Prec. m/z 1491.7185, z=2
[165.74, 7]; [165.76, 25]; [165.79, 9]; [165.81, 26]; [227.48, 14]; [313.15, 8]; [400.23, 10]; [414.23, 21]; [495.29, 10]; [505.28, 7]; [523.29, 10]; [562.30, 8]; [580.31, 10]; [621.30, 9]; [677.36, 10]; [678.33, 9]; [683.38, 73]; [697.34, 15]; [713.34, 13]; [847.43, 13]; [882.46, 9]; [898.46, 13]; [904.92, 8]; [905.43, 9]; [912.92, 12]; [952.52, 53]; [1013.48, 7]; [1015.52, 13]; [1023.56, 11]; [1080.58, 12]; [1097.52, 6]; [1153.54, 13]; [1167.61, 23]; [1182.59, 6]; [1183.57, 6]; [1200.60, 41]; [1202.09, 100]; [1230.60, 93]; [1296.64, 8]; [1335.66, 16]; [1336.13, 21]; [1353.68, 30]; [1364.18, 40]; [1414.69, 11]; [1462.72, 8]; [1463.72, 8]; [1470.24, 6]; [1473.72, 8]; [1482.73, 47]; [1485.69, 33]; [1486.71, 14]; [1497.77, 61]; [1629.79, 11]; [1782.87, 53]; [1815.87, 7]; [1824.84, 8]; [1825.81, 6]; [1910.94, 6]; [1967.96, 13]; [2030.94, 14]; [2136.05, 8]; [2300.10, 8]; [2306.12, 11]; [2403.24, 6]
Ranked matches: unknown
Measured neutral mass: 2981.422 Da

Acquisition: The sample material stems from Bos taurus. Conditions of this sample: strain: Holstein; material: rumen epithelium. Digestion was done with trypsin. The instrument was Q Exactive HF, and the fragmentation method was HCD.